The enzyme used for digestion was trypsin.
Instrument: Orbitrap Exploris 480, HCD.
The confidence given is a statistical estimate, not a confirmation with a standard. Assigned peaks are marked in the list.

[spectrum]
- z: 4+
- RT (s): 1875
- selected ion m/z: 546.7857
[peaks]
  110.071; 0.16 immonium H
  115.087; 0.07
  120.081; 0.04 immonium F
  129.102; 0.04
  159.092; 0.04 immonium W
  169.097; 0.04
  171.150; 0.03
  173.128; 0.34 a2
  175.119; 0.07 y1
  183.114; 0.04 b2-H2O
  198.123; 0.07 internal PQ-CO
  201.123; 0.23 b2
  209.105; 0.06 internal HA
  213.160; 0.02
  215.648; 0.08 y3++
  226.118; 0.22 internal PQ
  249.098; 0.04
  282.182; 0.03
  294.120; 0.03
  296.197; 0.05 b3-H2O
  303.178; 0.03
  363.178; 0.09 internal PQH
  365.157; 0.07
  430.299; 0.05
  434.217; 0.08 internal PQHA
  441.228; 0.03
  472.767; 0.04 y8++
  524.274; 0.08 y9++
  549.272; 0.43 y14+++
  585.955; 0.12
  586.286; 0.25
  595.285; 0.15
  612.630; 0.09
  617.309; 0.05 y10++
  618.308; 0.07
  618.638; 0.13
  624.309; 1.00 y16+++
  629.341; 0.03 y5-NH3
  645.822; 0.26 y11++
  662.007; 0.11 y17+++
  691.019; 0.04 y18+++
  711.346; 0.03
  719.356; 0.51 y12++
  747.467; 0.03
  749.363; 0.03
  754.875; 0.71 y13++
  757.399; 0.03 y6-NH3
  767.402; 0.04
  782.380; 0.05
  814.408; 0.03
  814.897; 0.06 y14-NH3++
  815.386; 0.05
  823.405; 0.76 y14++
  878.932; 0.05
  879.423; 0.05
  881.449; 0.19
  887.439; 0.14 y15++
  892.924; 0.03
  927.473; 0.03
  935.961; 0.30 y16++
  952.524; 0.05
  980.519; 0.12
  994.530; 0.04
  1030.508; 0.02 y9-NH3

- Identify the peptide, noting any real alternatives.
  - ISIPQHAFGWCGIQTDRVR 0.99

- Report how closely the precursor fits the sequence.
  From the calculated m/z, 546.7837, an error of +3.6 ppm follows.

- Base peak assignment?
  The peak at m/z 624.309 is y16+++: the last 16 residues (PQHAFGWCGIQTDRVR), charge 3+.

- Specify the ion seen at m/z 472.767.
  m/z 472.767: y8++, the last 8 residues (GIQTDRVR), charge 2+.

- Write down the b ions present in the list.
  b2.